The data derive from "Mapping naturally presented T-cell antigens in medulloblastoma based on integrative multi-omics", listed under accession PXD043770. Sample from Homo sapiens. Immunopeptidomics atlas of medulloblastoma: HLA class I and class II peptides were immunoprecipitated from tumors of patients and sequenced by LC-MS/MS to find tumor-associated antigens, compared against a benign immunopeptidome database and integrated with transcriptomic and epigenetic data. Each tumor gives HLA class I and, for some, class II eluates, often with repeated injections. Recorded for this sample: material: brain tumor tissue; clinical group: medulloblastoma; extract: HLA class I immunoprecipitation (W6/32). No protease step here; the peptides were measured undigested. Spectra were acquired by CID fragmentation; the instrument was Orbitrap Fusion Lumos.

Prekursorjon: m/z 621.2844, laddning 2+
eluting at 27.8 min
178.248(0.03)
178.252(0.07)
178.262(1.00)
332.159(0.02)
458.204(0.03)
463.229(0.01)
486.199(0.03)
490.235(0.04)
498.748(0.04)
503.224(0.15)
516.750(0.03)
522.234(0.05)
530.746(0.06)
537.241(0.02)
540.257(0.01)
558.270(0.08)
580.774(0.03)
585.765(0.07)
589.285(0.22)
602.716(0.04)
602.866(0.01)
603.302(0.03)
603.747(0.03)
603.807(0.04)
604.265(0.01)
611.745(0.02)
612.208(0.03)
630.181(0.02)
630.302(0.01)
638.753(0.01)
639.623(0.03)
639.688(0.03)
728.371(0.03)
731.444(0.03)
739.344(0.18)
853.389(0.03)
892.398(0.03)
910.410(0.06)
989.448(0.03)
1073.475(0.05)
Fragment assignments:
* 739.34 = y6
* 853.39 = y7 +N
* 910.41 = y8 +G
* 1073.48 = y9 +Y
* 537.24 = y9^2
* 585.77 = y10^2 +P
* 332.16 = b3 +APY
* 503.22 = b5 +GN
* 728.37 = b7 +PK
* 989.45 = b9 +NM(ox)
* 530.75 = b10^2 +A
* 486.20 = b5-NH3
* 522.23 = b10-NH3^2
* 589.29 = precursor-CH4SO^2
* 558.27 = internal-PKNM(ox)A
Possible sequences:
- APYGNPKNM(ox)AY - very strong, 99%
PTMs: oxidation on M9 | Chemical formula: C55H80N14O17S | Monoisotopic mass: 1240.5547 Da | Share of listed intensity explained: 39% | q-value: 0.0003 | Source protein: Protein FAM168A (FAM168A, Q92567) | Location: 12-22 | Organism: Homo sapiens | Measured neutral mass: 1240.554 Da | Residues whose order the peaks leave open: P6-K7, N8-M9